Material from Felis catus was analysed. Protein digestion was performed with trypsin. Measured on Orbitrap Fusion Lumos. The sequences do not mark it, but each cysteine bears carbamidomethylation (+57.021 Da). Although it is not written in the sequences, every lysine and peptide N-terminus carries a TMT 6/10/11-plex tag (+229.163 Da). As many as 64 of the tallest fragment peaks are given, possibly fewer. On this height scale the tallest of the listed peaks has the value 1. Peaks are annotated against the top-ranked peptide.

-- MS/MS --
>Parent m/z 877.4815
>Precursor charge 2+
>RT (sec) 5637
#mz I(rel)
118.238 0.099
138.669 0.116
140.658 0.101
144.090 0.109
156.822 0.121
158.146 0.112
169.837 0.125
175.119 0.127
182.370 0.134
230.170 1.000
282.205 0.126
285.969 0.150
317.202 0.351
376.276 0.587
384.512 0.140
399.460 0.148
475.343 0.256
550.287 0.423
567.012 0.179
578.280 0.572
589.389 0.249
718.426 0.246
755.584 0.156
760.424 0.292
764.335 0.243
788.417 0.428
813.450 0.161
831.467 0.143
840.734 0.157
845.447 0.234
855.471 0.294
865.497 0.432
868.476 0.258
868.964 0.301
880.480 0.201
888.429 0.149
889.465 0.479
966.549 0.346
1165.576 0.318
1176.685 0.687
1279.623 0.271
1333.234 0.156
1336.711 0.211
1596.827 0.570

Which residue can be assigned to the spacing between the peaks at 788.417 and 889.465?
The gap is 101.048, which matches threonine (T), residue mass 101.048.

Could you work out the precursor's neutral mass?
1752.948 Da, which is the difference m/z − 1.00728 multiplied by 2.

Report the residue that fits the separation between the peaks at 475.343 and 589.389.
A residue mass of 114.043, that of asparagine (N), matches the observed gap of 114.046.

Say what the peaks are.
376.276 = y_1 +K | 475.343 = y_2 +V | 589.389 = y_3 +N | 718.426 = y_4 +E | 865.497 = y_5 +F | 966.549 = y_6 +T | 1176.685 = y_8 +PL | 1336.711 = y_9 +C | 317.202 = b_1 +S | 578.280 = b_3 +TC | 788.417 = b_5 +PL | 889.465 = b_6 +T | 1165.576 = b_8 +FE | 1279.623 = b_9 +N | 550.287 = a_3 | 760.424 = a_5 | 868.476 = parent-H2O^2 | 868.964 = parent-NH3^2 | 230.170 = whole tag

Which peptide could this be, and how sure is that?
STCPLTFENVK [0.99]

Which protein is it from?
Short/branched chain specific acyl-CoA dehydrogenase, mitochondrial (ACADSB, A0ABI7X857), residues 295 to 305.

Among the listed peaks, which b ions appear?
b1, b3, b5, b6, b8 and b9.